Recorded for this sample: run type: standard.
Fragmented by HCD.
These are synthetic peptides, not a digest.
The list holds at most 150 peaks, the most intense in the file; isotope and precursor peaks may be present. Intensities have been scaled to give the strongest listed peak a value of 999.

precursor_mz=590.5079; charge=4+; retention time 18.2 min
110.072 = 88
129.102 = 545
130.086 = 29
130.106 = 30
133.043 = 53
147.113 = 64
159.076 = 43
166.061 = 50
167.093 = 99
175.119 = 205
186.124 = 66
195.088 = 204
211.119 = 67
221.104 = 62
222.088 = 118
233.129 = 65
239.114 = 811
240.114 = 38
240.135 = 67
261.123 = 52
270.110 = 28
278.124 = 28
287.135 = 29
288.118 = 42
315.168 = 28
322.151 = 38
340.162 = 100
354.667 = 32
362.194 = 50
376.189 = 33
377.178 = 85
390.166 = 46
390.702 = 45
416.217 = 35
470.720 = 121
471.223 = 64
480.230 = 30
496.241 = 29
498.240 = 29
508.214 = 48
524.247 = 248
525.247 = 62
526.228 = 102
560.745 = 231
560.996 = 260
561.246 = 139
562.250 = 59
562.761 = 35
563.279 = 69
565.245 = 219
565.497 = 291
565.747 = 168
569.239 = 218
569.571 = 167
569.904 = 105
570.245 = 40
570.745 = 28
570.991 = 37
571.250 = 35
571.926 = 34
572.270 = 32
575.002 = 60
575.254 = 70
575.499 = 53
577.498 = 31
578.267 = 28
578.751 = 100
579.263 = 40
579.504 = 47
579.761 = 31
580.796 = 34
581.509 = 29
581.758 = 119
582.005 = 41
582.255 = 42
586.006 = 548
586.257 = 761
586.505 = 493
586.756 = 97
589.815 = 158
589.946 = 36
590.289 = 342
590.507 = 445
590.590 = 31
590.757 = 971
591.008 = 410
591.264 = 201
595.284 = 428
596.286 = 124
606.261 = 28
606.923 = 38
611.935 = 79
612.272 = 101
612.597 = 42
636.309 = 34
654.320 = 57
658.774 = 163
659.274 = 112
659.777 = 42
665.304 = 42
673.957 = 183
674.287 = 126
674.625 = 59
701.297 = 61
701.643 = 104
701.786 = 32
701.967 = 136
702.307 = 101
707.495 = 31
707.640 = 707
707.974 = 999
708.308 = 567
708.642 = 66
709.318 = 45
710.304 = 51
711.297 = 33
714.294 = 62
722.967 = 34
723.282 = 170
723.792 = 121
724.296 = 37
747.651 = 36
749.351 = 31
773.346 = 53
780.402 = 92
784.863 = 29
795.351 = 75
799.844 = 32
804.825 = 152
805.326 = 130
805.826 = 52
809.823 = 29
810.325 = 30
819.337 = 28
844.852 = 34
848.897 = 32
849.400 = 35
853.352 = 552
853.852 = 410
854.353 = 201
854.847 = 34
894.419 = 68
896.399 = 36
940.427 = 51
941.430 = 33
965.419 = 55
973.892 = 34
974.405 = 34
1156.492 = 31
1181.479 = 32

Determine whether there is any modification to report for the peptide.
Yes (carbamidomethylation on C10 and carbamidomethylation on C13).

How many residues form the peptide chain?
The peptide is 20 residues long.

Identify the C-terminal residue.
Arginine (R).

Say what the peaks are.
175.119 = y1 +R; 377.178 = y3 +SD; 524.247 = y4 +F; 595.284 = y5 +A; 362.194 = y6^2 +K; 780.402 = y7 +G; 390.702 = y7^2; 940.427 = y8 +C[+57.0215]; 470.720 = y8^2; 1156.492 = y10 +SE; 578.751 = y10^2; 658.774 = y11^2 +C[+57.0215]; 804.825 = y13^2 +YE; 853.352 = y14^2 +P; 569.239 = y14^3; 611.935 = y15^3 +K; 673.957 = y17^3 +GE; 707.640 = y18^3 +T; 565.245 = y19^4 +H; 239.114 = b2 +TH; 340.162 = b3 +T; 526.228 = b5 +GE; 654.320 = b6 +K; 376.189 = b7^2 +P; 710.304 = b12^2; 612.597 = b16^3; 714.294 = y12-H2O^2; 221.104 = b2-H2O; 322.151 = b3-H2O; 508.214 = b5-H2O; 636.309 = b6-H2O; 701.297 = b12-H2O^2; 701.786 = b12-NH3^2; 809.823 = b14-H2O^2; 211.119 = a2; 586.006 = precursor-H2O^4; 586.257 = precursor-NH3^4; 590.507 = precursor^4; 159.076 = int TG; 186.124 = int GK; 233.129 = int PY-CO; 261.123 = int PY; 270.110 = int TGE-H2O; 288.118 = int TGE; 315.168 = int GEK; 390.166 = int PYE; 416.217 = int TGEK; 110.072 = immonium H; 133.043 = immonium C(cam); 471.223 = y8^2 M+1; 525.247 = y4 M+1; 565.497 = y19^4 M+1; 565.747 = y19^4 M+2; 569.571 = y14^3 M+1; 569.904 = y14^3 M+2; 586.505 = precursor-NH3^4 M+1; 586.756 = precursor-NH3^4 M+2; 590.757 = precursor^4 M+1; 591.008 = precursor^4 M+2; 591.264 = precursor^4 M+3; 596.286 = y5 M+1; 612.272 = y15^3 M+1; 659.274 = y11^2 M+1; 659.777 = y11^2 M+2; 674.287 = y17^3 M+1; 674.625 = y17^3 M+2; 707.974 = y18^3 M+1; 708.308 = y18^3 M+2; 708.642 = y18^3 M+3; 805.326 = y13^2 M+1; 805.826 = y13^2 M+2; 810.325 = b14-H2O^2 M+1; 853.852 = y14^2 M+1; 854.353 = y14^2 M+2; 854.847 = y14^2 M+3; 941.430 = y8 M+1

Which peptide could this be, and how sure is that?
THTGEKPYEC[+57.0215]SEC[+57.0215]GKAFSDR
Assignment confidence: 0.99
Alternatives: none